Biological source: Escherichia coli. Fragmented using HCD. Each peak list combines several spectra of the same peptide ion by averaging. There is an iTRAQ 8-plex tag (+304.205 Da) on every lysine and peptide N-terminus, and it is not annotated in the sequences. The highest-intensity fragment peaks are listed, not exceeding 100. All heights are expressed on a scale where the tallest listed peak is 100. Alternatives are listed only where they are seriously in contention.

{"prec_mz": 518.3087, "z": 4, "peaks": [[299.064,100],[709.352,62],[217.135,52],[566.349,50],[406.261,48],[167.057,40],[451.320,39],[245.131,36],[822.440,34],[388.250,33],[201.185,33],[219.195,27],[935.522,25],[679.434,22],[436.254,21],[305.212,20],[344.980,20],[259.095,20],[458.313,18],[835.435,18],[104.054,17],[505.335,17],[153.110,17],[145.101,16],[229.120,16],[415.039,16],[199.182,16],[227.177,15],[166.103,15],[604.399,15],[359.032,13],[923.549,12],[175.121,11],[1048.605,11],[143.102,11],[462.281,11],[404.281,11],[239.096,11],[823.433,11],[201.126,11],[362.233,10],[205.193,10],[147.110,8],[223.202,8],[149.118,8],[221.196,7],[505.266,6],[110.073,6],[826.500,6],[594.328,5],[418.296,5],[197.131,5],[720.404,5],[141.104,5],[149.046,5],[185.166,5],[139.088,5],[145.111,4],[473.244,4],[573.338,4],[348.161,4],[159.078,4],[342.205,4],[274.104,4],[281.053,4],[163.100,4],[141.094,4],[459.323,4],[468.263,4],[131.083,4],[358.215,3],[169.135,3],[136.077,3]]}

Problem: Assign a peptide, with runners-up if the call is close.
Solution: MSADLLIVPFIDK (confidence 99%)

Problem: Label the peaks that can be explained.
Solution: 104.054 [imm. M]; 274.104 [SAD internal]; 305.212 [whole tag]; 342.205 [DLL internal]; 358.215 [PFI internal]; 436.254 [b1]; 451.320 [y1]; 462.281 [y5^2]; 473.244 [PFID internal]; 566.349 [y2]; 594.328 [b3]; 679.434 [y3]; 709.352 [b4]; 822.440 [b5]; 823.433 [b5 iso1]; 826.500 [y4]; 923.549 [y5]; 935.522 [b6]; 1048.605 [b7]

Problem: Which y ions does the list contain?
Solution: y1, y2, y3, y4 and y5.

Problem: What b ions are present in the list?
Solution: b1, b3, b4, b5, b6 and b7.

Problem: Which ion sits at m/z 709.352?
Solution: Peak at m/z 709.352, assigned b4: the first 4 residues (MSAD), charge 1+.

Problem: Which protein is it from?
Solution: Universal stress protein D (uspD, P0AAB8), residues 130 to 142.